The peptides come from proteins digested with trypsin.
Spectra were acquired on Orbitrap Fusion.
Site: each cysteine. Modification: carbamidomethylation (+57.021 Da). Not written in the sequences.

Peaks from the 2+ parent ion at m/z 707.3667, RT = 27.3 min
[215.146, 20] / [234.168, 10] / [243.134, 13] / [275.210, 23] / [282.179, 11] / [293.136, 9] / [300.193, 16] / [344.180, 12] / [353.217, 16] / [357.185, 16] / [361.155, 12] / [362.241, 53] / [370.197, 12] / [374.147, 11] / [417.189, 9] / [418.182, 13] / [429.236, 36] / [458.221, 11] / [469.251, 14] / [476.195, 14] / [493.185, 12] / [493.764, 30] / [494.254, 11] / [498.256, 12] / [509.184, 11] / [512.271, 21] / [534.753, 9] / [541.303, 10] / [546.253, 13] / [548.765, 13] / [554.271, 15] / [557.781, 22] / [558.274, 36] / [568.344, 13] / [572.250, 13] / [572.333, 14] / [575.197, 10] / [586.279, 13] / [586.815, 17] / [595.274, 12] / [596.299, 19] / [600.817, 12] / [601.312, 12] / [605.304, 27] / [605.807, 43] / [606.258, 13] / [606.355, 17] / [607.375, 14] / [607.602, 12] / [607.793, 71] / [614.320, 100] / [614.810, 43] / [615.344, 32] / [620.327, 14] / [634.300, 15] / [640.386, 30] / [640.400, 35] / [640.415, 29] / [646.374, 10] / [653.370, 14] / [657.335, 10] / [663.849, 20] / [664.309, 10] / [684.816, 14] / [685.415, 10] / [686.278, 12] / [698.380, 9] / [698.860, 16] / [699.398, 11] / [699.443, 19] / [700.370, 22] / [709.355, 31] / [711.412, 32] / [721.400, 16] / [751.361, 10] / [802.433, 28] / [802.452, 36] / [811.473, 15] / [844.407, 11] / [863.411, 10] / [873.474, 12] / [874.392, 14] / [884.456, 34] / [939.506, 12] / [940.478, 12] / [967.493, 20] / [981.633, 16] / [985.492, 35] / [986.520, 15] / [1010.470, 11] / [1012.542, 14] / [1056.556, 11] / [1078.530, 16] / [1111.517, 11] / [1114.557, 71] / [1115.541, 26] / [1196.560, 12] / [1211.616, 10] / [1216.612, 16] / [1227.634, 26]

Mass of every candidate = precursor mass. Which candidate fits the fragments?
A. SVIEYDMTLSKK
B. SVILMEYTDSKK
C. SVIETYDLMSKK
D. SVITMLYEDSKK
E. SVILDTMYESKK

It's C: SVIETYDLMSKK.

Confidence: 99%
Explained peaks: 275.210: y2, 282.179: b3-H2O, 300.193: b3, 344.180: internal IET, 362.241: y3, 429.236: b4, 512.271: b5-H2O, 548.765: y9-H2O^2, 557.781: y9^2, 605.304: y10-H2O^2, 605.807: y10-NH3^2, 606.355: y5, 614.320: y10^2, 663.849: y11^2, 698.860: parent-NH3^2, 721.400: y6, 884.456: y7, 967.493: y8-H2O, 985.492: y8, 1114.557: y9, 1227.634: y10